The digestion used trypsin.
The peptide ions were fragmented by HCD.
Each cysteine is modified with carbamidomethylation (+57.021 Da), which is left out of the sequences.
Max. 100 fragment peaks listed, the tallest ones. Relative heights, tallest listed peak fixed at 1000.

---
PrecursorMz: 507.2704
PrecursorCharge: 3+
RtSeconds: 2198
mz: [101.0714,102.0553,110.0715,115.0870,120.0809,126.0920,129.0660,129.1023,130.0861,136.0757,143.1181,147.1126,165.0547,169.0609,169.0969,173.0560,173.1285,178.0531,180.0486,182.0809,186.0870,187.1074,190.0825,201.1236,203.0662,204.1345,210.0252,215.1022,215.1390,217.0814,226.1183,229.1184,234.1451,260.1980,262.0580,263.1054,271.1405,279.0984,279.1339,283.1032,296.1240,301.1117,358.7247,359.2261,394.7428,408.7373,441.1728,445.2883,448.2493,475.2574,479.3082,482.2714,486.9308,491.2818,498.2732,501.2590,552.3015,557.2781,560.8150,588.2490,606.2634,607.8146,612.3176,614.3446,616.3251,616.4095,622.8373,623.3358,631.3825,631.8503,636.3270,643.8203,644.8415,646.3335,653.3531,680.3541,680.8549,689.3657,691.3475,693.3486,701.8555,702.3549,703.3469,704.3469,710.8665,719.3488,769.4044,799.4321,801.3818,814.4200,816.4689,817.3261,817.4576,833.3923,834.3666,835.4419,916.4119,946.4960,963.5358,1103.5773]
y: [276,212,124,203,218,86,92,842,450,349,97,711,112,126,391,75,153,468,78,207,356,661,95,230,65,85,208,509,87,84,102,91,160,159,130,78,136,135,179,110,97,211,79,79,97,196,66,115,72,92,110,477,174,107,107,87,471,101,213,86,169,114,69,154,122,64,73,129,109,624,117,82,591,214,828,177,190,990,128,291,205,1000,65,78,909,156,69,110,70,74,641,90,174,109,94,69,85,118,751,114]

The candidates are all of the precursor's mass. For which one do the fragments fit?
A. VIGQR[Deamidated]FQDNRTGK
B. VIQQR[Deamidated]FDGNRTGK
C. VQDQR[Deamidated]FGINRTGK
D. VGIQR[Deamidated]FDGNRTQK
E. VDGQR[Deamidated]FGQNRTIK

Pick E, VDGQR[Deamidated]FGQNRTIK. Ion matches (b and y): 3 for A, 3 for B, 3 for C, 2 for D and 12 for E.

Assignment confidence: high
Labelled peaks:
147.1126	y1 +K
260.1980	y2 +I
631.3825	y5 +NRT
816.4689	y7 +GQ
408.7373	y7 2+
963.5358	y8 +F
482.2714	y8 2+
560.8150	y9 2+ +R[Deamidated]
653.3531	y11 2+ +GQ
710.8665	y12 2+ +D
215.1022	b2 +VD
279.1339	b5 2+ +GQR[Deamidated]
129.1023	y1-H2O
130.0861	y1-NH3
552.3015	y9-NH3 2+
616.3251	y10-NH3 2+
644.8415	y11-NH3 2+
701.8555	y12-H2O 2+
702.3549	y12-NH3 2+
187.1074	a2
173.0560	internal-DG
186.0870	internal-GQ
215.1390	internal-TI
301.1117	internal-DGQ
101.0714	immonium Q
120.0809	immonium F